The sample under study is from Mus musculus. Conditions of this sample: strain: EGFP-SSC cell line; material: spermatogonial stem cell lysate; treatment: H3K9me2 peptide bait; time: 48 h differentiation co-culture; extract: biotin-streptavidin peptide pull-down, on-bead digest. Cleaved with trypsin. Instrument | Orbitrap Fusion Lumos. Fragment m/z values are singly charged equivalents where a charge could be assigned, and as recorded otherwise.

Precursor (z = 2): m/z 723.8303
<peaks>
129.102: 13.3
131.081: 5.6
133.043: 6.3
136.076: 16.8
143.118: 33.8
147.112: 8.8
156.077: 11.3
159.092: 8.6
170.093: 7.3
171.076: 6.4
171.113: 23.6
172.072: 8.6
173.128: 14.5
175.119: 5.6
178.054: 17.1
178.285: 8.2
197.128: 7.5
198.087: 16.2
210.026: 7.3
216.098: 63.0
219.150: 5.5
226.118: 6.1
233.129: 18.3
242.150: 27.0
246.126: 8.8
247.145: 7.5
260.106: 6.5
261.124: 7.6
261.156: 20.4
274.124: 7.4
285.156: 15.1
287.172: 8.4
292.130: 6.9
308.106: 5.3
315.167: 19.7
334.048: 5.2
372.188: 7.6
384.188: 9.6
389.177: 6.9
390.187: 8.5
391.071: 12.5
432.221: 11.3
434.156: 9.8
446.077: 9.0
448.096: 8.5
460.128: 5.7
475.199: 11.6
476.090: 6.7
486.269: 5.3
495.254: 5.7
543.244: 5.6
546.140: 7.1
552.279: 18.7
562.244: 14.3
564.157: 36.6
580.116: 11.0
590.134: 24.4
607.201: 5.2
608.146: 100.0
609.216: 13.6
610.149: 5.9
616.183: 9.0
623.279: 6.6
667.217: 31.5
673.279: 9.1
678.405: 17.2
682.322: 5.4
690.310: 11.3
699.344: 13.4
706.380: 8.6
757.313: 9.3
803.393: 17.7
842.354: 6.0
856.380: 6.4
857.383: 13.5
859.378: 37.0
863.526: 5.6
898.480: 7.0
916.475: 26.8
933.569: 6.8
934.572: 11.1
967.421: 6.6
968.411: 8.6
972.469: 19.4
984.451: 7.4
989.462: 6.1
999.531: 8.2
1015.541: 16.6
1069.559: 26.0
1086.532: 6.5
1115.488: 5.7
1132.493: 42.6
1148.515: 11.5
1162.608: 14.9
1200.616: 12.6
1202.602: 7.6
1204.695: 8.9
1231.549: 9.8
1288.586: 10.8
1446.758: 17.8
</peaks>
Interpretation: [+57.0215]-TGVC[+57.0215]IC[+57.0215]FYQNK
Certainty: fairly high
Mods: carbamidomethylation on the N-terminus, carbamidomethylation on C4 and carbamidomethylation on C6
Theoretical neutral mass: 1445.6432 Da
Precursor mass error: +2.0 ppm
Backbone bonds with an ion: 9 of 10
Protein's organism: Mus musculus
Neutral mass: 1445.646 Da
Fragment ions:
| m/z | ion |
|---|---|
| 129.102 | y1-H2O+ |
| 131.081 | a1+ |
| 133.043 | Imm-C(cam) |
| 136.076 | Imm-Y |
| 147.112 | y1+ |
| 198.087 | b2-H2O+ |
| 216.098 | b2+ |
| 261.156 | y2+ |
| 287.172 | a3+ |
| 315.167 | b3+ |
| 372.188 | y3-NH3+ |
| 434.156 | internal C[+57.0215]IC[+57.0215] |
| 475.199 | b4+ |
| 552.279 | y4+ |
| 682.322 | y5-NH3+ |
| 699.344 | y5+ |
| 842.354 | y6-NH3+ |
| 859.378 | y6+ |
| 972.469 | y7+ |
| 1132.493 | y8+ |
| 1231.549 | y9+ |
| 1288.586 | y10+ |